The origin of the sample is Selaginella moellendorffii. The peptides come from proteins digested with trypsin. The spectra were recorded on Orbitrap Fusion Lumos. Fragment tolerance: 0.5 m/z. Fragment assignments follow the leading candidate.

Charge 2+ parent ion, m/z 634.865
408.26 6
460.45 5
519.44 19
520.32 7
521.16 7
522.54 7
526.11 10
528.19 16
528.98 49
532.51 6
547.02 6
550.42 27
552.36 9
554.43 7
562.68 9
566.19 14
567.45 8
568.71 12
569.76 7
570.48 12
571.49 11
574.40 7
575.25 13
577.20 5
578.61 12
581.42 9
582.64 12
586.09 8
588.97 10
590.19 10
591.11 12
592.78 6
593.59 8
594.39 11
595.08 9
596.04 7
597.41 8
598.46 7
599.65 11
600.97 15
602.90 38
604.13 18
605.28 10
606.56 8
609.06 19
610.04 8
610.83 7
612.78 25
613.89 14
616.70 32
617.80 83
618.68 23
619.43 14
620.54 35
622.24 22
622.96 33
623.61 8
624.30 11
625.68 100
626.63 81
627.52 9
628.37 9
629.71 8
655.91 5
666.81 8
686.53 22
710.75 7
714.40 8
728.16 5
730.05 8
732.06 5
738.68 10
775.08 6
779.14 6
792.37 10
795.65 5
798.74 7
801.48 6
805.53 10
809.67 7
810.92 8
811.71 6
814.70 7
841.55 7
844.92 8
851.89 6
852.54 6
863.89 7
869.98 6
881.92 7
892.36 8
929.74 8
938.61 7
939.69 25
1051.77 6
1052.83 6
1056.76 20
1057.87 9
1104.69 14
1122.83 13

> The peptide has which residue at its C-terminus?
Lysine (K)

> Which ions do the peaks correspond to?
y(4) at 460.45, y(6) at 686.53, y(10) at 1056.76, y(10)++ at 528.98, y(11)++ at 578.61, b(10) at 1051.77, b(8)-NH3 at 792.37, b(11)-H2O at 1104.69, precursor-H2O++ at 625.68, y(10) isotope at 1057.87

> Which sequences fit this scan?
{"IVGANKPELEAK": 0.98}

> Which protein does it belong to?
Thioredoxin domain-containing protein (SELMODRAFT_155546, D8SI82), residues 135 to 146 (not unique: other genes encoding it, 1).

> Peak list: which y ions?
y4, y6, y10 and y11.